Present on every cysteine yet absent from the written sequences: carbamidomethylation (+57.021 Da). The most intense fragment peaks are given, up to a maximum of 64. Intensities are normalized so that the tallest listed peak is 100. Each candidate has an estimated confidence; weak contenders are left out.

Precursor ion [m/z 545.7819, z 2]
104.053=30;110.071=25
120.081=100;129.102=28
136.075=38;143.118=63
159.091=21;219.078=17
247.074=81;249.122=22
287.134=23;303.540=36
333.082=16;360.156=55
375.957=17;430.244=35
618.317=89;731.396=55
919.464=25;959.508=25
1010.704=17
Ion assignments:
- y5, 618.317
- b2, 247.074
- b3, 360.156
- y6, 731.396
- M immonium, 104.053
- y8, 959.508
- a2, 219.078
Assignment: MDLLSELNR [confident]
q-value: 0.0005 | Protein: PCI domain-containing protein (H312_01684, A0A059F1Q6) | Taxon: Anncaliia algerae | Observed mass: 1089.549 Da | Order taken from the database: S5-R9

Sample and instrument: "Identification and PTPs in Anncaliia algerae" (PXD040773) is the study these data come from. Sample origin: Anncaliia algerae. The study sought new polar tube proteins of the microsporidian Anncaliia algerae. Polar tubes were purified from germinated spores, and their proteins were extracted in three ways (total extract, SDS extract, and sequential SDS then DTT extract) and identified by LC-MS/MS. Spores germinated 2 h at 20 °C; polar tubes sonicated and purified by centrifugation; proteins extracted (total SDS/DTT, SDS, or sequential SDS then DTT), trypsin digested; nano-LC C18, Q Exactive HF-X, data-dependent acquisition, Mascot search. Conditions of this sample: material: purified polar tubes from germinated spores; extract: sequential extract: 2.5% SDS, then 2.5% SDS with 100 mM DTT. The protease used was trypsin. Spectra were acquired by HCD fragmentation.